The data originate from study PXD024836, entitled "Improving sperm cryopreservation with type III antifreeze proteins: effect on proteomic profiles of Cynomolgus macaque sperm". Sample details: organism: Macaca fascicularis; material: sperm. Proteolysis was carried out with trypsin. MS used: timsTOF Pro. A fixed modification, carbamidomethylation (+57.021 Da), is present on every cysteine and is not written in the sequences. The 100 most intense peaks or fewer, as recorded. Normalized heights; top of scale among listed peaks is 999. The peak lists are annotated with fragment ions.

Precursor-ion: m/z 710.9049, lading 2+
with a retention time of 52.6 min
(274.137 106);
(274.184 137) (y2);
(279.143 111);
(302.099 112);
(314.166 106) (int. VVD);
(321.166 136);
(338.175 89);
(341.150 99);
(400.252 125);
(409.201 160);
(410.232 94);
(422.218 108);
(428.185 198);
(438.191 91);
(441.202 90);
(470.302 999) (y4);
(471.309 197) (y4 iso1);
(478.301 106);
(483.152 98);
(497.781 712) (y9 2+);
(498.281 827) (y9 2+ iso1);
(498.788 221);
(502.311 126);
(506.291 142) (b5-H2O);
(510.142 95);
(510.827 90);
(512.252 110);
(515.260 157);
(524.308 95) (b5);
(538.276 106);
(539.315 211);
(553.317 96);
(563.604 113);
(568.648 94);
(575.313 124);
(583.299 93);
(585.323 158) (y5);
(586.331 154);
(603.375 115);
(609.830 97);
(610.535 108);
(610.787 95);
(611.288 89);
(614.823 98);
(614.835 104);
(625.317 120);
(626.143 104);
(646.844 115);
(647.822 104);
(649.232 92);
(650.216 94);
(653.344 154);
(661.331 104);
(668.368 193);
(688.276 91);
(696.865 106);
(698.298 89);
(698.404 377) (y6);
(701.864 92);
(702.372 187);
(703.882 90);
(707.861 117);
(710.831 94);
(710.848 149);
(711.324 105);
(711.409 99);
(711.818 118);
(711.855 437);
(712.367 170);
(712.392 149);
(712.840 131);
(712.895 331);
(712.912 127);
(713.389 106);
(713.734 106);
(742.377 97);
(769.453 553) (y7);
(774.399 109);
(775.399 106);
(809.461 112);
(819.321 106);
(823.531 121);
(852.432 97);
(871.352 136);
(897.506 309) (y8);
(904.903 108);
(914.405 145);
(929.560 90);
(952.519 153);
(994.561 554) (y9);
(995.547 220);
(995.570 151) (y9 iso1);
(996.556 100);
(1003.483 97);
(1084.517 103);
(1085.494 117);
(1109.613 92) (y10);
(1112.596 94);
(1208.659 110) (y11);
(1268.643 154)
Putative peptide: LVVDPQALDPVVR
Probability correct: 99%
Next best: none
Calculated mass: 1419.8086 Da | Share of listed intensity explained: 35% | Bonds covered: 9 of 12 | Specificity: one end was not made by the enzyme